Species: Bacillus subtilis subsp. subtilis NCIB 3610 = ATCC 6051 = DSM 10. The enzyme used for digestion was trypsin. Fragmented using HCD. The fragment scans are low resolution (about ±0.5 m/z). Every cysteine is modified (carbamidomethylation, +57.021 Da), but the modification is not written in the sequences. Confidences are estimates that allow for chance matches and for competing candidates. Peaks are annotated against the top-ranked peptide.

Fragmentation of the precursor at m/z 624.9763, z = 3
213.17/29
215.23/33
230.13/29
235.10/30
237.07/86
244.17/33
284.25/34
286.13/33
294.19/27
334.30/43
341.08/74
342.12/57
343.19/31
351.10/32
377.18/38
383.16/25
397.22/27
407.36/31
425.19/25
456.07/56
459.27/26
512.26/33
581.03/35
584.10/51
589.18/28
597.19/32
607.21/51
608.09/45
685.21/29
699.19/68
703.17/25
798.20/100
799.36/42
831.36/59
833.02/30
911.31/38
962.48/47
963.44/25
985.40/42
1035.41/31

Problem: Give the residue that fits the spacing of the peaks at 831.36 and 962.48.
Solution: The observed gap, 131.12, agrees with the residue mass of methionine (M), 131.04.

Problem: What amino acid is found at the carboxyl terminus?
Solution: K = lysine.

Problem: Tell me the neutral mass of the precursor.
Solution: The neutral mass is 1871.907 Da, from (m/z − 1.00728) × 3.

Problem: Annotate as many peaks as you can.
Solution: 230.13 is b2, 284.25 is y2, 341.08 is y3, 456.07 is y4, 584.10 is y5, 685.21 is b7-H2O, 699.19 is y6, 703.17 is b7, 798.20 is y7, 799.36 is y7 M+1, 831.36 is b8, 911.31 is y8, 962.48 is b9, 963.44 is b9 M+1

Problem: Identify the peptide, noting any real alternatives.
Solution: KTGVDTTQMIVDQDGHK, very strong, 99%

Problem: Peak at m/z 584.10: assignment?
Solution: m/z 584.10 is due to y5, that is, the last 5 residues (QDGHK), charge 1+.

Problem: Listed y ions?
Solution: y2, y3, y4, y5, y6, y7 and y8.

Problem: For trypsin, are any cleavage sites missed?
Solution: The peptide has 1, after K1.

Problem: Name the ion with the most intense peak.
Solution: Ion: y7. m/z: 798.20. Corresponds to the last 7 residues (VDQDGHK), charge 1+.